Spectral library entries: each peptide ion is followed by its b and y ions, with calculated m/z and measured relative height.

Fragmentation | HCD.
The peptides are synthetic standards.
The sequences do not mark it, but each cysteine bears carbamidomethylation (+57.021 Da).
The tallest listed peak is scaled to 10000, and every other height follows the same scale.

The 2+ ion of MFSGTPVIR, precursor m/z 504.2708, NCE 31
175.119/700 [y1+]
242.666/100 [y4++]
279.116/1500 [b2+]
288.203/200 [y2+]
366.148/500 [b3+]
484.324/2600 [y4+]
585.372/500 [y5+]
642.393/2100 [y6+]
729.425/10000 [y7+]
876.494/2700 [y8+]

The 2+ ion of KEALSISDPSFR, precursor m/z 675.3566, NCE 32
175.119/500 [y1+]
258.145/600 [b2+]
329.182/500 [b3+]
442.266/600 [b4+]
506.272/10000 [y4+]
529.298/400 [b5+]
621.299/300 [y5+]
642.382/300 [b6+]
708.331/1300 [y6+]
821.415/900 [y7+]
844.441/1500 [b8+]
908.447/3000 [y8+]
1021.531/1000 [y9+]
1092.568/2100 [y10+]
1221.611/1200 [y11+]

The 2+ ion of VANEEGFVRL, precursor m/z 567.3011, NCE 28
132.102/100 [y1+]
171.113/4399 [b2+]
285.156/2200 [b3+]
288.203/2100 [y2+]
387.271/1600 [y3+]
414.198/1300 [b4+]
425.227/200 [y7++]
482.248/1500 [y8++]
501.754/400 [b9++]
517.767/600 [y9++]
534.340/1300 [y4+]
543.241/600 [b5+]
591.361/10000 [y5+]
720.404/8901 [y6+]
747.331/100 [b7+]
849.446/5000 [y7+]
963.489/8999 [y8+]
1034.526/4199 [y9+]

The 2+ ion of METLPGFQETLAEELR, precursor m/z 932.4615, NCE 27
175.119/200 [y1+]
261.090/1000 [b2+]
288.203/300 [y2+]
362.138/2900 [b3+]
417.246/300 [y3+]
475.222/500 [b4+]
546.288/200 [y4+]
617.325/500 [y5+]
695.354/8901 [y12++]
730.409/300 [y6+]
751.896/1200 [y13++]
776.365/100 [b7+]
831.457/400 [y7+]
904.423/100 [b8+]
960.500/600 [y8+]
1088.558/800 [y9+]
1235.627/300 [y10+]
1292.648/800 [y11+]
1389.701/10000 [y12+]
1502.785/200 [y13+]
1603.833/200 [y14+]

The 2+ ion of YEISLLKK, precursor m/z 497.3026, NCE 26
147.113/820 [y1+]
275.208/820 [y2+]
293.113/7539 [b2+]
351.250/492 [y6++]
388.292/492 [y3+]
406.197/492 [b3+]
415.771/492 [y7++]
493.229/164 [b4+]
501.376/492 [y4+]
588.408/3936 [y5+]
606.313/328 [b5+]
701.492/10000 [y6+]
830.535/2622 [y7+]

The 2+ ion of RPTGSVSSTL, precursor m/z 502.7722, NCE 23
132.102/4849 [y1+]
233.150/6816 [y2+]
254.161/454 [b2+]
299.669/303 [b6++]
320.182/1364 [y3+]
343.185/1515 [b7++]
386.701/303 [b8++]
407.214/909 [y4+]
437.225/2576 [b9++]
499.262/606 [b5+]
506.282/152 [y5+]
598.331/4849 [b6+]
685.363/6060 [b7+]
751.383/303 [y8+]
772.395/10000 [b8+]
873.442/9395 [b9+]

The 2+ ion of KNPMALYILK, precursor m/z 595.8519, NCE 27
147.113/1000 [y1+]
243.145/2300 [b2+]
260.197/1100 [y2+]
373.281/300 [y3+]
409.715/200 [b7++]
466.257/100 [b8++]
474.783/1700 [y8++]
522.799/200 [b9++]
531.804/1000 [y9++]
536.344/500 [y4+]
542.276/100 [b5+]
649.428/400 [y5+]
655.360/300 [b6+]
720.465/700 [y6+]
818.423/800 [b7+]
851.506/500 [y7+]
931.507/1100 [b8+]
948.559/10000 [y8+]
1044.591/500 [b9+]
1062.602/2600 [y9+]

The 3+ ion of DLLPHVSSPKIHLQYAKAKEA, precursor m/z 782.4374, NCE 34
219.098/179 [y2+]
229.118/10000 [b2+]
342.202/1428 [b3+]
347.193/2856 [y3+]
418.230/1964 [y4+]
439.255/714 [b4+]
546.325/1428 [y5+]
576.314/1608 [b5+]
579.817/1428 [y10++]
617.362/893 [y6+]
636.359/3394 [y11++]
662.872/714 [b12++]
675.382/1786 [b6+]
719.414/179 [b13++]
748.933/1250 [y13++]
762.414/357 [b7+]
780.425/1071 [y7+]
792.449/714 [y14++]
835.965/2678 [y15++]
849.446/357 [b8+]
885.499/2856 [y16++]
900.494/536 [b16++]
908.484/893 [y8+]
954.029/714 [y17++]
1002.555/1964 [y18++]
1021.568/1071 [y9+]
1158.627/893 [y10+]
1271.711/179 [y11+]
1324.737/179 [b12+]

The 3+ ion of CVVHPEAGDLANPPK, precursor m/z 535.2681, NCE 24
147.113/1700 [y1+]
228.134/700 [y4++]
244.166/1300 [y2+]
260.106/3000 [b2+]
320.195/1000 [y6++]
341.218/6602 [y3+]
361.668/2800 [b6++]
377.708/4099 [y7++]
397.187/2200 [b7++]
406.219/3401 [y8++]
425.697/1100 [b8++]
455.261/2200 [y4+]
483.211/3501 [b9++]
496.234/3999 [b4+]
526.298/5400 [y5+]
539.753/2300 [b10++]
554.785/10000 [y11++]
623.315/1899 [y12++]
639.382/2700 [y6+]
672.849/8901 [y13++]
722.329/3201 [b6+]
722.383/1801 [y14++]
754.409/5601 [y7+]
793.366/2700 [b7+]
811.431/3201 [y8+]
850.388/2900 [b8+]
882.468/3201 [y9+]
965.415/4399 [b9+]
1078.499/900 [b10+]
1108.563/2700 [y11+]

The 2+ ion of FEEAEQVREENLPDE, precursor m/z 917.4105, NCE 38
148.060/400 [y1+]
263.087/3701 [y2+]
277.118/4199 [b2+]
360.140/10000 [y3+]
406.161/1500 [b3+]
473.224/500 [y4+]
477.198/600 [b4+]
606.241/300 [b5+]
734.299/300 [b6+]
833.368/200 [b7+]
989.469/400 [b8+]
1001.453/600 [y8+]
1100.522/400 [y9+]
1118.511/200 [b9+]
1228.580/400 [y10+]
1247.554/900 [b10+]
1357.623/300 [y11+]
1361.597/2100 [b11+]
1428.660/600 [y12+]
1474.681/400 [b12+]
1557.703/200 [y13+]